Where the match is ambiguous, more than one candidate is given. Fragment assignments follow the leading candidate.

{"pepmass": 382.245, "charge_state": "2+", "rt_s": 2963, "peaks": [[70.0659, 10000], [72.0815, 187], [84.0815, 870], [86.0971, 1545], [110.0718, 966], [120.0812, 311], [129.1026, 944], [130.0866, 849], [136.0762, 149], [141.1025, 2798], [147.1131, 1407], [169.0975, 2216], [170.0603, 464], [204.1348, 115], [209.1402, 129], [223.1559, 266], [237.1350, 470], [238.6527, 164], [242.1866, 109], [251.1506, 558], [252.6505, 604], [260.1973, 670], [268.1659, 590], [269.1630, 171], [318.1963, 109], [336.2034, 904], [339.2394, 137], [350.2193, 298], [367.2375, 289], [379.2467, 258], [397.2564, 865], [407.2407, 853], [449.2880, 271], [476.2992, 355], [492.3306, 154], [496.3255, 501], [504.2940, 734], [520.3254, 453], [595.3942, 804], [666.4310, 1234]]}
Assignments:
147.1131	y1 +K
260.1973	y2 +I
397.2564	y3 +H
496.3255	y4 +V
595.3942	y5 +V
666.4310	y6 +A
169.0975	b2 +PA
268.1659	b3 +V
367.2375	b4 +V
504.2940	b5 +H
252.6505	b5++
129.1026	y1-H2O
130.0866	y1-NH3
242.1866	y2-H2O
379.2467	y3-H2O
141.1025	a2
339.2394	a4
476.2992	a5
209.1402	int(VH-CO)
223.1559	int(HI-CO)
237.1350	int(VH)
251.1506	int(HI)
336.2034	int(VVH)
350.2193	int(VHI)
407.2407	int(AVVH)
449.2880	int(VVHI)
70.0659	imm(P)
72.0815	imm(V)
84.0815	imm(K-NH3)
86.0971	imm(L/I)
110.0718	imm(H)
Assignment: PAVVHIK
Confidence: almost certain, 99%
Modifications: none; Molecular formula: C36H62N10O8; Monoisotopic mass: 762.4752 Da; Share of listed intensity explained: 94%; Bond coverage: 6 of 6; Protein's organism: Segatella baroniae; Specificity: one end was not made by the enzyme; Residues whose order the peaks leave open: none

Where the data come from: The sample derives from Segatella baroniae B14. Sample conditions: strain: B14; material: cells; medium: M2-B. Digestion was done with trypsin. MS/MS on Q Exactive HF, fragmentation by HCD.